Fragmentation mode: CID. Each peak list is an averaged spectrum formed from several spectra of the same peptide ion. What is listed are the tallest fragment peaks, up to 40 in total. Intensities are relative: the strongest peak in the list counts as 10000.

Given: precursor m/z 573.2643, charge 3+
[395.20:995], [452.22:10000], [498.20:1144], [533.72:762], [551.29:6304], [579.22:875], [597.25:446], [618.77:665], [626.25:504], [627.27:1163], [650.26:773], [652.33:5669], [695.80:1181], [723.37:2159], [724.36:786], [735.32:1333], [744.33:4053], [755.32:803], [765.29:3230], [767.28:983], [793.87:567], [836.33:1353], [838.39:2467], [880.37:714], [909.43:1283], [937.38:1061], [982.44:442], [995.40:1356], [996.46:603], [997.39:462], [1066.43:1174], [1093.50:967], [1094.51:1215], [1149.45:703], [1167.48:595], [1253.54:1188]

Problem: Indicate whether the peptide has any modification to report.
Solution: Yes (carbamidomethylation on C5).

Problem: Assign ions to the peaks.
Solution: 395.20 y3, 452.22 y4, 498.20 b9^2+, 533.72 b10^2+, 551.29 y5, 579.22 internal-PHC(+57.02)PS, 618.77 y12-17^2+, 627.27 y12^2+, 650.26 internal-PHC(+57.02)PSA, 652.33 y6, 695.80 y13^2+, 723.37 y7, 724.36 y7 isotope, 735.32 y14-18^2+, 744.33 y14^2+, 793.87 y15^2+, 838.39 y8, 880.37 b8, 909.43 y9, 995.40 b9, 996.46 y10, 1066.43 b10, 1093.50 y11, 1094.51 y11 isotope, 1149.45 b11-18, 1167.48 b11, 1253.54 y12

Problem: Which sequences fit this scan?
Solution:
- MVPHC(+57.02)PSADATVGGYR (99%)

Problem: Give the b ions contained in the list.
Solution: b8, b9, b10 and b11.

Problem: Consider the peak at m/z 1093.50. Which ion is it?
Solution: Ion: y11. m/z: 1093.50. Corresponds to the last 11 residues (PSADATVGGYR), charge 1+.

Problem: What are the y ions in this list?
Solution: y3, y4, y5, y6, y7, y8, y9, y10, y11, y12, y13, y14 and y15.

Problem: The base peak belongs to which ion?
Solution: The annotation at m/z 452.22 is y4, which stands for the last 4 residues (GGYR), charge 1+.